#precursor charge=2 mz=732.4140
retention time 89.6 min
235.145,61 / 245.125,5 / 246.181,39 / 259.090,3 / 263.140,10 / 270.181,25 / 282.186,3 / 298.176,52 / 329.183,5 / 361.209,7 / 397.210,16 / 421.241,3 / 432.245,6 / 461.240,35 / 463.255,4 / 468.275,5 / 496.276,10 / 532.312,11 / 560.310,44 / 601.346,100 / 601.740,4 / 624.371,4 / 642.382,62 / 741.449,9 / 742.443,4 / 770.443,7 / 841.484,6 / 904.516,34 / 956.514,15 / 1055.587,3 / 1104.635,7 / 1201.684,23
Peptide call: YVPK(+72.02)YVPLADVK
Certainty: 75%
Close rivals: another sequence or form (confidence 25%)
Identified fragments:
ion	m/z
a2	235.145
y2	246.181
b2	263.140
internal PK(+72.02)-CO	270.181
internal PK(+72.02)	298.176
y3	361.209
internal PLAD	397.210
y4	432.245
internal PK(+72.02)Y	461.240
internal K(+72.02)YV	463.255
internal PLADV	496.276
a4	532.312
b4	560.310
y10++	601.346
y6-H2O	624.371
y6	642.382
y7	741.449
internal PK(+72.02)YVPL	770.443
y8	904.516
y9	1104.635
y10	1201.684

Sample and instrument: Sample source (organism): Homo sapiens. Conditions of this sample: strain: HepG2; material: cells; health: hepatoblastoma; genotype: SIRT1 knockout; extract: lysine lactylation peptide enrichment (pan anti-Kla). The proteins had been digested by trypsin. Which instrument and fragmentation? Q Exactive HF and HCD.